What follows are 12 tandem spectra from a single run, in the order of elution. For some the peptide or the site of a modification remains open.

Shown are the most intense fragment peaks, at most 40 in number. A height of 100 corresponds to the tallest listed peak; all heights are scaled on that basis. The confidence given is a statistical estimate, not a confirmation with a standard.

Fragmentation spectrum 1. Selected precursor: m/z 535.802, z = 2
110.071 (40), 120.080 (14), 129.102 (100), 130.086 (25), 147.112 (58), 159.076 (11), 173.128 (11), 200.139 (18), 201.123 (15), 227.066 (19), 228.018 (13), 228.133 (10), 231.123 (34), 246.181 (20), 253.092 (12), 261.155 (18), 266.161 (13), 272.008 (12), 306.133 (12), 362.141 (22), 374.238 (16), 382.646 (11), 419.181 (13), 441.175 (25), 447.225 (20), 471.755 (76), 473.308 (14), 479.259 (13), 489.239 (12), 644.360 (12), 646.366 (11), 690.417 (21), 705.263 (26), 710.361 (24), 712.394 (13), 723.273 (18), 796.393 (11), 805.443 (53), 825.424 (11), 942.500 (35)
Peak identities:
110.071 immonium H
129.102 y1-H2O
130.086 y1-NH3
147.112 y1
246.181 y2
253.092 internal HD
266.161 b2
447.225 y3-NH3
471.755 y7^2+
479.259 internal HDLI
690.417 y5
805.443 y6
825.424 b6
942.500 y7
Top hit: KHDLIW(+31.99)VK
Certainty: 90%
Other contenders: none close
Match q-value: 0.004
From protein: Uncharacterized protein (Fjoh_3305, A5FEP7)

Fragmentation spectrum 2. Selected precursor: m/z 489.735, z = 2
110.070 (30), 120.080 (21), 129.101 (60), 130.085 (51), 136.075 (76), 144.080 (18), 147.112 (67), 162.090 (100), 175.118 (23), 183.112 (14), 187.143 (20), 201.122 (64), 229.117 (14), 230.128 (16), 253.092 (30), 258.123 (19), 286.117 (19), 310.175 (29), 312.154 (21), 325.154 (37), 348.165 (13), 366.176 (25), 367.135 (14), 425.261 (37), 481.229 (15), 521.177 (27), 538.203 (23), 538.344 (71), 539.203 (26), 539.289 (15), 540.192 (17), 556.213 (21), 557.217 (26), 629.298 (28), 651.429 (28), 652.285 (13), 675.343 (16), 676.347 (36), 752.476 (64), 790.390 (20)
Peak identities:
110.070 immonium H
120.080 immonium F
129.101 y1-H2O
130.085 y1-NH3
136.075 immonium Y
147.112 y1
162.090 a1
286.117 b2-H2O
310.175 y2
366.176 internal HDI
367.135 internal NHD
481.229 p-NH3^2+
538.203 b4-H2O
556.213 b4
652.285 b5-NH3
675.343 y5
Top hit: (+42.01)-FNHDIYK
Certainty: 80%
Other contenders: none close

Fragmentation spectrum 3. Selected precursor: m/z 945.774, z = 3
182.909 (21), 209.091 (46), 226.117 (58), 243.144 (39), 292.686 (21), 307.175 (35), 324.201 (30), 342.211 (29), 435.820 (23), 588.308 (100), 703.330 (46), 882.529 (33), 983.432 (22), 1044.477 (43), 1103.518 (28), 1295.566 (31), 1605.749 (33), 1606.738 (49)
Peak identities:
226.117 b2-NH3
243.144 b2
324.201 b3-H2O
342.211 b3
588.308 y5
703.330 y6
1044.477 y9
1295.566 y11
1605.749 y14
Top hit: NKVENTAYFYPNVNHGFHN(+0.98)NTTPR
Certainty: 85%
Other contenders: none close
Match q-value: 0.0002
From protein: Carboxymethylenebutenolidase (Fjoh_4137, A5FCC4)

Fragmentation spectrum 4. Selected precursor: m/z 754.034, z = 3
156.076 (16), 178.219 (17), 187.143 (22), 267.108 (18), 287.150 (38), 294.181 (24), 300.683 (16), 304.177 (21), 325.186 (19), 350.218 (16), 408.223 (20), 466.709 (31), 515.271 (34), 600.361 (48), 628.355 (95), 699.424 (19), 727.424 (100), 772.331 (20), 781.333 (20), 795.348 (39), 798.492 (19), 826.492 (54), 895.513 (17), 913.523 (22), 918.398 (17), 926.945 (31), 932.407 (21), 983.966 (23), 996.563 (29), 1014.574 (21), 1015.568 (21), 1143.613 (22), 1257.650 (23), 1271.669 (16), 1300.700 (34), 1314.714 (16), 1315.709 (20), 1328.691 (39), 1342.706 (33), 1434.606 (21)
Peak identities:
267.108 internal HE
287.150 b2-NH3
294.181 y2
304.177 b2
325.186 internal PNI
408.223 y3
466.709 y7^2+
515.271 b4
600.361 a5
628.355 b5
699.424 a6
727.424 b6
795.348 y6
798.492 a7
826.492 b7
895.513 b8-H2O
913.523 b8
926.945 b16^2+
932.407 y7
983.966 b17^2+
996.563 b9-H2O
1014.574 b9
1015.568 b9 isotope
1143.613 b10
1257.650 b11
1300.700 a12
1328.691 b12
1434.606 y12
Top hit: FRPNIVVSTENAHEE(+14.02)DNFK
Certainty: 40%
Other contenders: FRPNIVVSTENAHE(+14.02)EDNFK (confidence 40%)
Positional isomers that this scan does not fully resolve.
From protein: MOSC domain containing protein (Fjoh_1596, A5FJI7)

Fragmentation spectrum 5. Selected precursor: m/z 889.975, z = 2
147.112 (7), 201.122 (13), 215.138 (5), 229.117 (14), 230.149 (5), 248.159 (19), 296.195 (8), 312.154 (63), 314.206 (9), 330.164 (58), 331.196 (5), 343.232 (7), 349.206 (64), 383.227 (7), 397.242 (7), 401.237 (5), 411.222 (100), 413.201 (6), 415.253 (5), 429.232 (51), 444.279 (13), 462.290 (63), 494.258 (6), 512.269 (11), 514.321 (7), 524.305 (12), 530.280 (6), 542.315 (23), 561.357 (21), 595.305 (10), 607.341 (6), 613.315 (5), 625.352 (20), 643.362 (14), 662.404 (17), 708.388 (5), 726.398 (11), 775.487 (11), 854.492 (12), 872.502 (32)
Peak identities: none made
Top hit: unidentified

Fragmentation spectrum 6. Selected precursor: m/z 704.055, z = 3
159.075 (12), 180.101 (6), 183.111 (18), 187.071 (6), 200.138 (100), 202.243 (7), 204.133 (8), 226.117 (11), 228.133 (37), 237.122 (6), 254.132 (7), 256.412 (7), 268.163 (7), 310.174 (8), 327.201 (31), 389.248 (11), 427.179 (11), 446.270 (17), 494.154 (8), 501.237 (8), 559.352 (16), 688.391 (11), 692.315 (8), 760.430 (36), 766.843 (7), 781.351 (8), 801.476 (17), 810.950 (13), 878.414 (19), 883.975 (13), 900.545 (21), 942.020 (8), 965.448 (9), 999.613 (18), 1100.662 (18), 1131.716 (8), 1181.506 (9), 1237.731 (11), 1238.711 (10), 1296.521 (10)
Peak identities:
200.138 a2
204.133 y2
228.133 b2
310.174 b3-NH3
327.201 b3
389.248 y3
446.270 y4
559.352 y5
688.391 y6
760.430 y14^2+
801.476 y7
810.950 y15^2+
883.975 y16-NH3^2+
900.545 y8
942.020 y17^2+
999.613 y9
1100.662 y10
1237.731 y11
Top hit: NLVYTPNAHTVVIELGK(+57.02)GK
Certainty: 70%
Other contenders: NLVYTPNAHTVVIELGKGK(+57.02) (confidence 5%)
Positional isomers that this scan does not fully resolve.

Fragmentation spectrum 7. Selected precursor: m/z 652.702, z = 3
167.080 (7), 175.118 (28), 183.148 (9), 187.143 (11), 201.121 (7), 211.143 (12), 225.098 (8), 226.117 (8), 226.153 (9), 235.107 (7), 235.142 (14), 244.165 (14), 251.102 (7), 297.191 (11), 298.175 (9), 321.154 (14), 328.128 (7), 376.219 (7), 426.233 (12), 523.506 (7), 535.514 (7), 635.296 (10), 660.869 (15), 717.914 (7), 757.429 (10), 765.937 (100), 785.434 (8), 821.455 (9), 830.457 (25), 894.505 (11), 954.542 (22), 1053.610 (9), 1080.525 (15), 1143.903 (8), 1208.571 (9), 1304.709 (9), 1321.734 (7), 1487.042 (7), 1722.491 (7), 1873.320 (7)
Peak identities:
175.118 y1
183.148 internal PL-CO
201.121 internal LS
211.143 internal PL
251.102 internal SY
297.191 b3
298.175 internal PLS
426.233 b4
660.869 y12^2+
757.429 y14-NH3^2+
765.937 y14^2+
821.455 y15-H2O^2+
830.457 y15^2+
894.505 y16^2+
954.542 y9-NH3
1053.610 y10-NH3
Top hit: (+26.02)-AAKEPLSYVGINSVGLRR
Certainty: 40%
Other contenders: none close

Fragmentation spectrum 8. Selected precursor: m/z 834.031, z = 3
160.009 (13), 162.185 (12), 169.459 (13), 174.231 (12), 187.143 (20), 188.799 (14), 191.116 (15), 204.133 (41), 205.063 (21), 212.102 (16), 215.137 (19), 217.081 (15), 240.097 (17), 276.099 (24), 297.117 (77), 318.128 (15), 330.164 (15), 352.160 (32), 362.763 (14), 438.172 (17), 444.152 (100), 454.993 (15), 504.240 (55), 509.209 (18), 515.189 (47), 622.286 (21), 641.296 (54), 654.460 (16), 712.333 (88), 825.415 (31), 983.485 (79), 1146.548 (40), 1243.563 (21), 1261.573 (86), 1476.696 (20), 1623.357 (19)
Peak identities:
187.143 internal TI-CO
204.133 y2
205.063 internal GM(+15.99)
215.137 internal TI
217.081 internal ES
240.097 b3-H2O
276.099 internal AGM(+15.99)
297.117 b4-H2O
318.128 internal SET
330.164 internal TID
438.172 internal HNAD
444.152 b5-H2O
504.240 y5
515.189 b6-H2O
622.286 y12-H2O^2+
641.296 y6
712.333 y7
825.415 y8
983.485 y10
1146.548 y11
1243.563 y12-H2O
1261.573 y12
Top hit: EGAGM(+15.99)AFESETIDYGTIAHNADGK
Certainty: 90%
Other contenders: none close
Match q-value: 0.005
From protein: DUF1573 domain-containing protein (Fjoh_1722, A5FJ62)

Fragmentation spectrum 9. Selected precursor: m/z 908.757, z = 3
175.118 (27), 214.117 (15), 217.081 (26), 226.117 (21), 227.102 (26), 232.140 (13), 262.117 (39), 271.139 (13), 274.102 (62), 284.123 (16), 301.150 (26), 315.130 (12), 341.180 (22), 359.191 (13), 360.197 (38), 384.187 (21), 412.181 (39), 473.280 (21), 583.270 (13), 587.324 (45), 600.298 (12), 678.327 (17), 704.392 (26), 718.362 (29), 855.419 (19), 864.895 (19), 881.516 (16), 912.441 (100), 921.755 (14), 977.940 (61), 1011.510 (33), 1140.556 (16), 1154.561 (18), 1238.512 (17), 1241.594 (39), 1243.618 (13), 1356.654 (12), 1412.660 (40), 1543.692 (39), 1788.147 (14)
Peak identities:
175.118 y1
214.117 internal NV
217.081 b2
227.102 internal PE
232.140 y2
271.139 internal NVG
274.102 b3
284.123 internal PEG
315.130 internal EGQ
360.197 y4
412.181 internal PEGQ
473.280 y5
583.270 b6-NH3
587.324 y6
600.298 b6
678.327 y13^2+
718.362 y7
855.419 y8
864.895 y17^2+
912.441 y9
977.940 y19^2+
1011.510 y10
1154.561 y11
1241.594 y12
1412.660 y14
1543.692 y15
Top hit: TDGLNVGLPEGQMGNSE(+14.02)VGHMNLGAGR
Certainty: 85%
Other contenders: none close
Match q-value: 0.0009
From protein: 2,3-bisphosphoglycerate-independent phosphoglycerate mutase (gpmI, A5FJ26)

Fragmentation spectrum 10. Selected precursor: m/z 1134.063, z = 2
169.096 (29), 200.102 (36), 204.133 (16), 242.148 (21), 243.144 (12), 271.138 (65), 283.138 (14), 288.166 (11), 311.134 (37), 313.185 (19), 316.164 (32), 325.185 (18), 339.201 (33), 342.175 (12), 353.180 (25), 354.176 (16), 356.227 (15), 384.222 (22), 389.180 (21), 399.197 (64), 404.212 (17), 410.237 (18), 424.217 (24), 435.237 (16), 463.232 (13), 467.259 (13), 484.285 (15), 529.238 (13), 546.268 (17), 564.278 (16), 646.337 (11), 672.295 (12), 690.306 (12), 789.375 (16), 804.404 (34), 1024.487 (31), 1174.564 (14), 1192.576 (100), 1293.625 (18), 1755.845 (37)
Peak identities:
169.096 internal PA
200.102 internal AQ
204.133 y2
242.148 internal AGI
243.144 a3
271.138 b3
316.164 internal PAF
339.201 internal AGIP
342.175 b4
389.180 internal PAGY
399.197 b5
404.212 y4
463.232 internal PAFF
564.278 internal PAFFT
646.337 y6
804.404 y8
1024.487 y10
1174.564 y12-H2O
1192.576 y12
1293.625 y13
1755.845 y17
Top hit: AAQAGIPAFFTPAGYGTE(+14.02)VAEGK
Certainty: 85%
Other contenders: none close
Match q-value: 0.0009
From protein: 3-oxoacid CoA-transferase, A subunit (Fjoh_0888, A5FLJ7)

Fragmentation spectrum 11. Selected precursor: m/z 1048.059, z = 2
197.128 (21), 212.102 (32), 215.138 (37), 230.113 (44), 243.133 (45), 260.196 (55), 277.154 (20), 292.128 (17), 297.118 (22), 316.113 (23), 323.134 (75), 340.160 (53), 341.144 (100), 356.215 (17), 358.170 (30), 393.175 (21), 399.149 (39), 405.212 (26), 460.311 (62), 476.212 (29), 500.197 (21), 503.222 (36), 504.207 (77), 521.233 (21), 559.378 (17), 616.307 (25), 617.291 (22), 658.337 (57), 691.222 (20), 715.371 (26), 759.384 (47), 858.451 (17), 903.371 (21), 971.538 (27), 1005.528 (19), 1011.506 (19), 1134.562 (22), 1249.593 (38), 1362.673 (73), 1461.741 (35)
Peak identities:
215.138 a2
243.133 b2
260.196 y2
356.215 b3
399.149 internal PDAD
658.337 y6
759.384 y7
858.451 y8
971.538 y9
1011.506 b10
Top hit: (+42.01)-SLLELGGNNAIIVTPDADIK
Certainty: 35%
Other contenders: none close

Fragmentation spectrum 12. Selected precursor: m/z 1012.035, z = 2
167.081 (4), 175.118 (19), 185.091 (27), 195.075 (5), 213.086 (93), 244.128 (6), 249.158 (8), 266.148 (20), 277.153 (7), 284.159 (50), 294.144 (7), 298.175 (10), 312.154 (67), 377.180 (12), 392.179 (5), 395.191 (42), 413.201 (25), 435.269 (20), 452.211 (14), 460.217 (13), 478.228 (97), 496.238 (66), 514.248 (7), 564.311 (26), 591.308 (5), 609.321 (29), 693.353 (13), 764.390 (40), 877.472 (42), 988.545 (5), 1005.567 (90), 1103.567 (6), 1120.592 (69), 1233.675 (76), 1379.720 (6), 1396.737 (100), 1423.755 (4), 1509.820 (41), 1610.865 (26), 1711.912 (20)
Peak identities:
175.118 y1
185.091 a2
195.075 b2-H2O
213.086 b2
244.128 internal DK
249.158 internal LY-CO
277.153 internal LY
284.159 a3
294.144 b3-H2O
312.154 b3
392.179 internal YLD
395.191 b4-H2O
413.201 b4
435.269 y3
496.238 b5-H2O
514.248 b5
564.311 y4
609.321 b6-H2O
693.353 y5
764.390 y6
877.472 y7
988.545 y8-NH3
1005.567 y8
1103.567 y9-NH3
1120.592 y9
1233.675 y10
1379.720 y11-NH3
1396.737 y11
1509.820 y12
1610.865 y13
1711.912 y14
Top hit: (+26.02)-EGVTTLYLDKLAEEFIR
Certainty: 85%
Other contenders: none close
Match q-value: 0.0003
From protein: Methionine aminopeptidase (map, A5FJ24)

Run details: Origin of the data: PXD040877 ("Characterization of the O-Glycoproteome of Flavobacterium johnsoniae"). Source organism: Flavobacterium johnsoniae UW101. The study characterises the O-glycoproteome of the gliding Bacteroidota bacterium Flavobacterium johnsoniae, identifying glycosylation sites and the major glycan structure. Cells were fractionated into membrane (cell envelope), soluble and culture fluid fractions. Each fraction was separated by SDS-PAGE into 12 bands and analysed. The sample: strain: UW101; material: soluble fraction; extract: SDS-PAGE gel bands, trypsin digest. The enzyme used for digestion was trypsin. The spectra were recorded on Orbitrap Fusion Lumos.